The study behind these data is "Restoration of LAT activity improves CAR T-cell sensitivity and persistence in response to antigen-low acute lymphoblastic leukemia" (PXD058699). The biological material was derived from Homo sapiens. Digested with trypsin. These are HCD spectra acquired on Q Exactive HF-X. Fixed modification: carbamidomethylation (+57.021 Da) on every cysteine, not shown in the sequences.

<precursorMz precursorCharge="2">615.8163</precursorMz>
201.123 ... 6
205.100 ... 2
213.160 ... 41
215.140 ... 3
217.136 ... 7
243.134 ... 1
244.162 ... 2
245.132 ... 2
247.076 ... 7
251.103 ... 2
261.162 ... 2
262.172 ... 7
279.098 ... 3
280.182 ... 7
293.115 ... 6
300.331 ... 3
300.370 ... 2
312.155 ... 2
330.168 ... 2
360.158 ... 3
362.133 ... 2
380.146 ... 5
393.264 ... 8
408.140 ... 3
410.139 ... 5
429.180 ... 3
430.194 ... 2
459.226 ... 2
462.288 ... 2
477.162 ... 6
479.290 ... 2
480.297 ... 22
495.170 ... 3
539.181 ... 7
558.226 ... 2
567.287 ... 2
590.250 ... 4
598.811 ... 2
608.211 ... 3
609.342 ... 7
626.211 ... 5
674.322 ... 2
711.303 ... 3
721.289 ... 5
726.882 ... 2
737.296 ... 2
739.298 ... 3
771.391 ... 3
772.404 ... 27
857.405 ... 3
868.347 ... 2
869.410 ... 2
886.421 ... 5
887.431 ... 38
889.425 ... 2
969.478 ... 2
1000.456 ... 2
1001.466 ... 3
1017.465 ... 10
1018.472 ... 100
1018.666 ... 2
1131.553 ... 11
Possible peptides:
  VIMDYESLEK[Label:2H(4)] (prob. 0.99)
Calculated mass: 1229.6151 Da
Intensity explained: 79%
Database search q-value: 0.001
Protein match: Purine nucleoside phosphorylase (PNP, P00491)
Protein's organism: Homo sapiens
Precursor neutral mass: 1229.618 Da
Assignments: 280.18 y2 +EK[Label:2H(4)]; 393.26 y3 +L; 480.30 y4 +S; 609.34 y5 +E; 772.40 y6 +Y; 887.43 y7 +D; 1018.47 y8 +M; 1131.55 y9 +I; 213.16 b2 +VI; 459.23 b4 +MD; 262.17 y2-H2O; 462.29 y4-H2O; 1000.46 y8-H2O; 201.12 internal SL; 215.14 internal LE-CO; 217.14 internal IM-CO; 243.13 internal LE; 245.13 internal IM; 247.08 internal MD; 251.10 internal DY-CO; 279.10 internal DY; 293.12 internal YE; 312.16 internal ESL-H2O; 330.17 internal ESL; 360.16 internal IMD; 362.13 internal YES-H2O; 380.15 internal YES; 408.14 internal DYE; 410.14 internal MDY; 495.17 internal DYES; 539.18 internal MDYE